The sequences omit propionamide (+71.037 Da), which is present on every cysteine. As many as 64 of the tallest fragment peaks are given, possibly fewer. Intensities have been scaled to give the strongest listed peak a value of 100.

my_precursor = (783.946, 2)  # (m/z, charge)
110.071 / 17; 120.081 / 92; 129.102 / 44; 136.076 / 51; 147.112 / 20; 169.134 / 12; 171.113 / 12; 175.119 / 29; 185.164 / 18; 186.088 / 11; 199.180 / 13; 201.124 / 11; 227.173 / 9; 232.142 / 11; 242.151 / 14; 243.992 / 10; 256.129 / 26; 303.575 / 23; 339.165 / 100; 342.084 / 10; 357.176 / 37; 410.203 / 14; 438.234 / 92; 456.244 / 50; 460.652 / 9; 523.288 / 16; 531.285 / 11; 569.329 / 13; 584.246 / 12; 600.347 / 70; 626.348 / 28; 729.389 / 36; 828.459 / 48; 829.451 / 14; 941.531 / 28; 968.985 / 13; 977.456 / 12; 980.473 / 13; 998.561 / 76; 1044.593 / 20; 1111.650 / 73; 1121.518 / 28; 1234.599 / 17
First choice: (fo)-VQTVLGLVEPGTLGR
Reliability: 0.90
Modifications: formylation on the N-terminus
Calculated mass: 1565.8777 Da
Explained intensity: 59%
Source protein: N-acetyltaurine hydrolase (PTER, A6QLJ8)
Residues: 8-22
Observed mass: 1565.877 Da
Labelled peaks:
110.071 / 17 <?>; 120.081 / 92 <?>; 129.102 / 44 <?>; 136.076 / 51 <?>; 147.112 / 20 <?>; 169.134 / 12 <?>; 171.113 / 12 <int LG>; 175.119 / 29 <y1>; 185.164 / 18 <?>; 186.088 / 11 <?>; 199.180 / 13 <?>; 201.124 / 11 <int TV>; 227.173 / 9 <?>; 232.142 / 11 <y2>; 242.151 / 14 <?>; 243.992 / 10 <?>; 256.129 / 26 <b2>; 303.575 / 23 <?>; 339.165 / 100 <b3-H2O>; 342.084 / 10 <?>; 357.176 / 37 <b3>; 410.203 / 14 <?>; 438.234 / 92 <b4-H2O>; 456.244 / 50 <b4>; 460.652 / 9 <?>; 523.288 / 16 <?>; 531.285 / 11 <?>; 569.329 / 13 <b5>; 584.246 / 12 <?>; 600.347 / 70 <y6>; 626.348 / 28 <b6>; 729.389 / 36 <y7>; 828.459 / 48 <y8>; 829.451 / 14 <?>; 941.531 / 28 <y9>; 968.985 / 13 <?>; 977.456 / 12 <?>; 980.473 / 13 <?>; 998.561 / 76 <y10>; 1044.593 / 20 <?>; 1111.650 / 73 <y11>; 1121.518 / 28 <?>; 1234.599 / 17 <?>

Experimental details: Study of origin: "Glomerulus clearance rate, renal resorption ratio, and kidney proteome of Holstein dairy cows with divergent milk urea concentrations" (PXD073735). The sample originates from Bos taurus. The sample: strain: German Holstein; material: kidney cortex and medulla; medium: total mixed ration, 15% crude protein. The proteins underwent trypsin digestion. Spectrometer: Q Exactive HF.